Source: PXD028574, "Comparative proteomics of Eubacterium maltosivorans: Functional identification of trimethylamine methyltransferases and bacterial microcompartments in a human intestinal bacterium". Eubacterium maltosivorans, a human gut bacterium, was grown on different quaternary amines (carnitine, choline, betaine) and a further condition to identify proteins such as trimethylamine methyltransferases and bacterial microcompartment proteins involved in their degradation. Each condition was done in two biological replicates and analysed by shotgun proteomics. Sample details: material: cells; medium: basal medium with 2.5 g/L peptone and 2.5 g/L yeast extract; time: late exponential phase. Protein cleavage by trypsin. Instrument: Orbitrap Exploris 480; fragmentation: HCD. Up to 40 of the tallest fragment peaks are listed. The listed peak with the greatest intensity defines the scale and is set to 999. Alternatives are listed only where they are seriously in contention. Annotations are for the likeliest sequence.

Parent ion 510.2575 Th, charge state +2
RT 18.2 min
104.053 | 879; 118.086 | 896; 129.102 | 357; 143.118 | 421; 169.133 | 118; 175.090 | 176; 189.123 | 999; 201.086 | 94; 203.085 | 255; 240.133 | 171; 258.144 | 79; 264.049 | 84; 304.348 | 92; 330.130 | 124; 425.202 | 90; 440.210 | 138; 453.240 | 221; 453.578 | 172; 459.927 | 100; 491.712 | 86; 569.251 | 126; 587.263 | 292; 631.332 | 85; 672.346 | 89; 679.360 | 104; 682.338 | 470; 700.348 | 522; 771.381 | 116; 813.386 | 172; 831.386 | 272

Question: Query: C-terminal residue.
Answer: V, that is, valine.

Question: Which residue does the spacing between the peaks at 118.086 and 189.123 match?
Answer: Spacing 71.037 -> alanine (A), residue mass 71.037.

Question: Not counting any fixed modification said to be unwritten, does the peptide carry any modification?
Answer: No, none to report.

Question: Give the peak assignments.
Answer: 118.086 = y1+, 189.123 = y2+, 258.144 = b2+, 587.263 = b5+, 700.348 = b6+, 831.386 = b7+, 240.133 = b2-H2O+, 440.210 = b4-H2O+, 569.251 = b5-H2O+, 682.338 = b6-H2O+, 813.386 = b7-H2O+, 175.090 = internal-MA-CO, 201.086 = internal-EA, 203.085 = internal-MA, 330.130 = internal-EAE, 104.053 = imm(M)

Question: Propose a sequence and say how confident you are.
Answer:
#1 EKEAEIMAV, 0.99

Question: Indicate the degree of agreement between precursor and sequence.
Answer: The expected m/z is 510.2575, making the error 0.0 ppm.

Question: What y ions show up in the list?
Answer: y1 and y2.

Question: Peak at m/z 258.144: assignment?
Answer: The ion b2+ accounts for m/z 258.144: the first 2 residues (EK), charge 1+.

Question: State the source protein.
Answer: Ribosome-recycling factor (frr, A0A2A5TA57), residues 177 to 185.